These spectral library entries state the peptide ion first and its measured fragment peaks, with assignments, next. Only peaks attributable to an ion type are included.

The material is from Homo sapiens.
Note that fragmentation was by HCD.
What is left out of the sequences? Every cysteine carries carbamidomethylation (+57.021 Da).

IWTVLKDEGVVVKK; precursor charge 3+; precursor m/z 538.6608
    [1114.690:0.093] = y10+
    [1001.602:0.105] = y9+
    [873.506:0.194] = y8+
    [758.480:0.079] = y7+
    [750.944:0.076] = y13++
    [741.944:0.031] = y13-H2O++
    [658.407:0.230] = y12++ M+1
    [657.905:0.209] = y12++
    [629.435:0.111] = y6+
    [607.381:0.051] = y11++
    [557.847:0.115] = y10++
    [501.304:0.057] = y9++
    [473.343:0.118] = y4+
    [401.169:0.043] = internal-DEGV
    [374.278:0.140] = y3+
    [357.214:0.028] = internal-LKD
    [314.209:0.054] = internal-TVL
    [300.172:0.304] = b2+
    [275.209:0.223] = y2+
    [272.177:0.456] = a2+
    [257.198:0.070] = y2-H2O+
    [159.092:0.248] = immonium W
    [147.113:0.187] = y1+
    [130.087:0.121] = y1-NH3+
    [129.103:1.000] = y1-H2O+
Estimated confidence: 0.99